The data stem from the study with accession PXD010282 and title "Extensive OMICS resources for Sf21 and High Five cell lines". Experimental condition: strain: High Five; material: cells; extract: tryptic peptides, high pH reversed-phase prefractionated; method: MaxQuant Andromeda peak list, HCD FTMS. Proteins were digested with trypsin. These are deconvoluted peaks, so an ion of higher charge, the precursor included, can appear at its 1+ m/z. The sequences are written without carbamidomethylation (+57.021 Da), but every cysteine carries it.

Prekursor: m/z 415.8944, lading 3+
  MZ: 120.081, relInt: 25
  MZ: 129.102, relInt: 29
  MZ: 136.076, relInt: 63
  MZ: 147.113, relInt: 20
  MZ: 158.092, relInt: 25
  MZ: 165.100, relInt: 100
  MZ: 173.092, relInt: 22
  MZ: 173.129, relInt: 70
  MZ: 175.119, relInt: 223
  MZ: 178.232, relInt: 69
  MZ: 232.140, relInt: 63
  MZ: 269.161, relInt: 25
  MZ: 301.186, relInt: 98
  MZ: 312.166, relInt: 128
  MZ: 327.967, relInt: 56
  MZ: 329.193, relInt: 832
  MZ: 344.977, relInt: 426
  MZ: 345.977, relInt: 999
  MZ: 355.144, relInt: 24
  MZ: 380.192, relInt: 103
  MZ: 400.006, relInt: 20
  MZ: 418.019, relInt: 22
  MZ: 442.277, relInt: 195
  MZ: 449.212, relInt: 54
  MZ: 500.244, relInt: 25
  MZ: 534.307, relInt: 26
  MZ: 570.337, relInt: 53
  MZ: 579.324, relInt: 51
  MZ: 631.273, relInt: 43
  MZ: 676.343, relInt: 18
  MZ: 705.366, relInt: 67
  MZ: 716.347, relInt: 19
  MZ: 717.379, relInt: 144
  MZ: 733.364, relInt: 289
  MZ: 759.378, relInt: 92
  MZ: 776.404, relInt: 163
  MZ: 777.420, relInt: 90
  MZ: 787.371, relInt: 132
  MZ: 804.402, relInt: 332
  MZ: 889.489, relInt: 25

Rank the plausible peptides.
YREINGALPGR
Confidence: confident
Runners-up: none close

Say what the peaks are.
y3 (329.193), b7 (804.402), b6 (733.364), y1 (175.119), y4 (442.277), a7 (776.404), b7-NH3 (787.371), y3-NH3 (312.166), y3^2 (165.100), a6 (705.366), Imm-Y (136.076), y2 (232.140), b3 (449.212), y6 (570.337), y1-NH3 (158.092), b5 (676.343)

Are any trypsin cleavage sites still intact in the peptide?
missed=1; after R2.

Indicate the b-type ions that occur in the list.
b3, b5, b6 and b7.